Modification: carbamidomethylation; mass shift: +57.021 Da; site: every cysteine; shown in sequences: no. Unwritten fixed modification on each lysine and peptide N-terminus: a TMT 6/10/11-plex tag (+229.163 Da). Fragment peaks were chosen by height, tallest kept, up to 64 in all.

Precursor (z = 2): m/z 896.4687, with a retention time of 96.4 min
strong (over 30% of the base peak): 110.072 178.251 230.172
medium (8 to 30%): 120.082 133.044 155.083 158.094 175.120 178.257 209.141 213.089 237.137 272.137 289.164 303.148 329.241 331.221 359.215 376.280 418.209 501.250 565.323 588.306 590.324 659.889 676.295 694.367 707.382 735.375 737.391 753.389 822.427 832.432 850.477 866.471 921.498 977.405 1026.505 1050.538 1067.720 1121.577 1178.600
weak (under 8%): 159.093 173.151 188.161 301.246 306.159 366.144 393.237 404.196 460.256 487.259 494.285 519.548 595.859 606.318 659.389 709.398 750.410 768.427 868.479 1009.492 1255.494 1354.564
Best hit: TYAEQVEAGLPTHF - confident
Molecular formula: C79[13C]4H123N18[15N]O25
Calculated mass: 1790.9042 Da
Bond coverage: 12 of 13
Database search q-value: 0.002
Species: Desulfitobacterium hafniense
Observed mass: 1790.923 Da
What each peak is: 110.07 = imm(H) | 120.08 = imm(F) | 230.17 = whole tag | 303.15 = y2 | 331.22 = b1 | 404.20 = y3 | 494.29 = b2 | 501.25 = y4 | 565.32 = b3 | 694.37 = b4 | 822.43 = b5 | 921.50 = b6 | 1050.54 = b7 | 1121.58 = b8 | 1178.60 = b9

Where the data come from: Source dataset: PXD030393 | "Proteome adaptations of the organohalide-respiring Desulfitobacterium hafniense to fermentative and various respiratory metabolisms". The sample comes from Desulfitobacterium hafniense DCB-2. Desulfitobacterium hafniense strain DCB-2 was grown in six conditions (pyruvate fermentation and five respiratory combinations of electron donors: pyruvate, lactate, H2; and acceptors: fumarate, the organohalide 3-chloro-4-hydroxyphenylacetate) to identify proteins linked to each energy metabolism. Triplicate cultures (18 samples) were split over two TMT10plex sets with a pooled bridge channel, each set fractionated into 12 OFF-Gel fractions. Experimental condition: strain: DCB-2; material: cells; extract: OFF-Gel peptide fraction; fraction: 01. Digestion protease: trypsin. Instrument = Orbitrap Fusion Lumos; fragmentation = HCD.